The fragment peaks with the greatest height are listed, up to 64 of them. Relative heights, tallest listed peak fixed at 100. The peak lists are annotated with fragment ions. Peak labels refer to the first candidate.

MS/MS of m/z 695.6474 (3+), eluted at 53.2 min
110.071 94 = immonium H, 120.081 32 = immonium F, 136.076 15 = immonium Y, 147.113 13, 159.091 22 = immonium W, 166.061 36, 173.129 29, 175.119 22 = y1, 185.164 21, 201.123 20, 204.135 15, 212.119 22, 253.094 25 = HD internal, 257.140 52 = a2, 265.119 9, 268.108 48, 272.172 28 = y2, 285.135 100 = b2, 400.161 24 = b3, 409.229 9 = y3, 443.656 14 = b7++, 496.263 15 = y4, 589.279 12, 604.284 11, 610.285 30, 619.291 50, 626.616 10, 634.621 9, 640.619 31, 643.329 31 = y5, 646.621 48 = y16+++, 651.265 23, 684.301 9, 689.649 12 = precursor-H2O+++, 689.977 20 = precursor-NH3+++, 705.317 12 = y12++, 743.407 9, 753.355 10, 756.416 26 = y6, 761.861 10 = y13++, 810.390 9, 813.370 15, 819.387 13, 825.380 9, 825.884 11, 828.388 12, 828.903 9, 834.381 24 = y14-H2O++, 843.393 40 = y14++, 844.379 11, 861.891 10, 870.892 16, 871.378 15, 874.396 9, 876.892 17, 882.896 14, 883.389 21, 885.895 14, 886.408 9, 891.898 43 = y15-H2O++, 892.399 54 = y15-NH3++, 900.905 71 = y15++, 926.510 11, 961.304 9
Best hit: FHDYLGDSWGILFSHPR and a calcium ion in place of two protons (+37.947 Da), position not fixed by the fragments (good, 90%)
Taxon: Bos taurus

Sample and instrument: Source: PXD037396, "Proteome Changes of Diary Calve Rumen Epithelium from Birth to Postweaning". In terms of species, the sample is from Bos taurus. Conditions of this sample: strain: Holstein; material: rumen epithelium. For digestion, trypsin was used. MS2 spectra: HCD, acquired on Q Exactive HF.